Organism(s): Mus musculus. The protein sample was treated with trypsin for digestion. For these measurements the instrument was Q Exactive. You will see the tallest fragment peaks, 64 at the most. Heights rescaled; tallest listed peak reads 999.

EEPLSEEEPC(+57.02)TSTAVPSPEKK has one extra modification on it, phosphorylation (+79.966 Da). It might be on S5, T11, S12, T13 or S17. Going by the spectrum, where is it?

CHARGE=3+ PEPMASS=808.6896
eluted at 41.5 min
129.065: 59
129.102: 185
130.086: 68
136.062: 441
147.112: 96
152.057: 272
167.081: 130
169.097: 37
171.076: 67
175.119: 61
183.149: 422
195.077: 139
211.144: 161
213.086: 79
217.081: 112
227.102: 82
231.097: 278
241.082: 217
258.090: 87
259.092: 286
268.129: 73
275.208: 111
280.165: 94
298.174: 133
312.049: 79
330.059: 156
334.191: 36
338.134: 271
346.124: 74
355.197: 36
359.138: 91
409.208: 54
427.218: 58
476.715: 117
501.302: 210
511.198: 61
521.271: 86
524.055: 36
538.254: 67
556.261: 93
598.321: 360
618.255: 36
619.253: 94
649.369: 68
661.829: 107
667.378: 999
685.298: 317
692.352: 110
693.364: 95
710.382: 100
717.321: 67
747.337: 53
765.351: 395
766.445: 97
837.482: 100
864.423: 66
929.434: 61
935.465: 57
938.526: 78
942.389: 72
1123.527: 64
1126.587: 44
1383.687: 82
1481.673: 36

Looking at y6 at 765.351, y7 at 864.423 and y8 at 935.465, the match is with S17, not with T13. y6 at 765.351, y7 at 864.423 and y8 at 935.465 will fit S17 but will not fit S12. S17 accounts for y6 at 765.351, y7 at 864.423 and y10 at 1123.527, which T11 cannot do. The modification sits at S17, so the peptide is EEPLSEEEPC(+57.02)TSTAVPS(+79.97)PEKK.

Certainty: almost certain
Fragment ions:
y1-H2O	129.102
y1-NH3	130.086
y1	147.112
internal PL-CO	183.149
internal PL	211.144
internal SE	217.081
internal EP	227.102
a2	231.097
b2-H2O	241.082
internal PC(+57.02)	258.090
b2	259.092
y2	275.208
internal PLS-H2O	280.165
internal PLS	298.174
y6-H3PO4++	334.191
b3-H2O	338.134
internal SEE	346.124
internal PEK	355.197
internal PC(+57.02)T	359.138
internal EPLS	427.218
y4	501.302
b5-H2O	538.254
b5	556.261
internal PC(+57.02)TSTA	618.255
y6-H3PO4	667.378
b6	685.298
y13-H3PO4++	692.352
y6-H2O	747.337
y6	765.351
y7-H3PO4	766.445
y8-H3PO4	837.482
y7	864.423
y17-H3PO4++	929.434
y8	935.465
y9-H3PO4	938.526
y10	1123.527
y13-H3PO4	1383.687
y13	1481.673